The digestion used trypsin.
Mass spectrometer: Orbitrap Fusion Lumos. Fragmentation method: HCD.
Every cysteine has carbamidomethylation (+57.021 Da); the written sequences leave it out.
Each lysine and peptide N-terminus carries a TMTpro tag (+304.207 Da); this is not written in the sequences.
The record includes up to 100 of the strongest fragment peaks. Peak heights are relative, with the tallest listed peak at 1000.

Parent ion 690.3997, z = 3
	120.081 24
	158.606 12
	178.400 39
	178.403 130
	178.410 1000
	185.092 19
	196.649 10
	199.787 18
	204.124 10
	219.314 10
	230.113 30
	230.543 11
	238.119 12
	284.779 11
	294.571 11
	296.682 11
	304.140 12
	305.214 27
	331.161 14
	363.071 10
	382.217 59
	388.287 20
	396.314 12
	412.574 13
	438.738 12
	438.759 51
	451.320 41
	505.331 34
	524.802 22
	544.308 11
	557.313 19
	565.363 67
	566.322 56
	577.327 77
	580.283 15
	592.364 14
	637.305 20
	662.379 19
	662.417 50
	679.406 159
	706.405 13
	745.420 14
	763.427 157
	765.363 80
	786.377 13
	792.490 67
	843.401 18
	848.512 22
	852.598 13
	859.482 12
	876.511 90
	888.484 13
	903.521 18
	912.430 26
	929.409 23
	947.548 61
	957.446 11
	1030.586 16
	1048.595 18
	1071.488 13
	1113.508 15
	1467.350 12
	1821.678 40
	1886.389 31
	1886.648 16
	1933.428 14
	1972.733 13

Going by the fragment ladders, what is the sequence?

For precursor m/z 690.3997 and charge 3+: neutral mass 2068.177 Da.

y ions in order from the C-terminus, measured from water plus a proton (19.018):
y1 451.320: +432.302 = K(+304.21)
y2 565.363: +114.043 = N
y3 679.406: +114.043 = N
y4 792.490: +113.084 = L/I
From the last y ion to the whole peptide (MH+): 1276.69 = an unread stretch

The b ladder begins at 1.007 (a proton) and is read from the N-terminus:
b2 505.331: +504.324 = a gap that fits L/I + S, or T + V, after taking off the terminal +304.21 (order open)
b3 592.364: +87.033 = S
b4 706.405: +114.041 = N
b5 763.427: +57.022 = G
b6 876.511: +113.084 = L/I
b7 947.548: +71.037 = A
b8 1048.595: +101.047 = T

b 1048.595 plus y 792.490 differs from the neutral mass plus two protons by 229.11 = a gap that fits Q + T (order open)

These singly charged ions give only part of the sequence: [504.324 Da]SNGLAT[229.11 Da]LNNK. I and L are not distinguished.

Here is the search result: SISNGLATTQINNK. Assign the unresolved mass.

The gap of 504.324 is (tmtpro)-SI, calculated 504.323.
The gap of 229.11 is TQ, calculated 229.106.
Whole peptide: calculated 2068.177 Da, measured 2068.177.

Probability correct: 0.99
Peak annotations: tag ion = 305.214, TTQ internal = 331.161, y1 = 451.320, b2 = 505.331, y2 = 565.363, b3 = 592.364, y3-NH3 = 662.379, y3 = 679.406, b4 = 706.405, b5-H2O = 745.420, b5 = 763.427, y4 = 792.490, a6 = 848.512, b6-NH3 = 859.482, b6 = 876.511, y5-NH3 = 903.521, b7 = 947.548, b8-H2O = 1030.586, b8 = 1048.595